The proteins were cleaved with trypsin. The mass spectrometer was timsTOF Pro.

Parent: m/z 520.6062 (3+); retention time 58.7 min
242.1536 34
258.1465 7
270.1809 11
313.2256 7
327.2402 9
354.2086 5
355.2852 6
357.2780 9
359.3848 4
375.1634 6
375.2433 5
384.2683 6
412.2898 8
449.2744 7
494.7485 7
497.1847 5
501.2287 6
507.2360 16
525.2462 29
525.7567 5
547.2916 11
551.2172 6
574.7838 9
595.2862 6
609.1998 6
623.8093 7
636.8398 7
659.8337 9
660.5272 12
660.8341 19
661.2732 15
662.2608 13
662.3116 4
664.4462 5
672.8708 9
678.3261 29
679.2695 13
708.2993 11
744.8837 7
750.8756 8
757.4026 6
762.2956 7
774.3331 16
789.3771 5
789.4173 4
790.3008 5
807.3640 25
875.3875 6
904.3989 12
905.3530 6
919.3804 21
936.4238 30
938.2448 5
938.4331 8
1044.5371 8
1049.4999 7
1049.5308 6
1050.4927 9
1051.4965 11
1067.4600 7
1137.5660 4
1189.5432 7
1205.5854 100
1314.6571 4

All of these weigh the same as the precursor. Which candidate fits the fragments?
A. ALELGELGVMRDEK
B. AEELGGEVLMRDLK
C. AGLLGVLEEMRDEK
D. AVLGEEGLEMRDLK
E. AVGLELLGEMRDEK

(C)
Matched b and y ion counts: 3 for A, 1 for B, 11 for C, 1 for D and 4 for E.

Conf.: confident, 99%
Matched peaks: 242.15 is b3 | 258.15 is y2-H2O | 270.18 is internal LGV | 525.25 is y8²⁺ | 547.29 is y4 | 574.78 is y9²⁺ | 659.83 is y11²⁺ | 678.33 is y5 | 744.88 is y13²⁺ | 807.36 is y6 | 919.38 is y7-NH3 | 936.42 is y7 | 1049.50 is y8 | 1205.59 is y10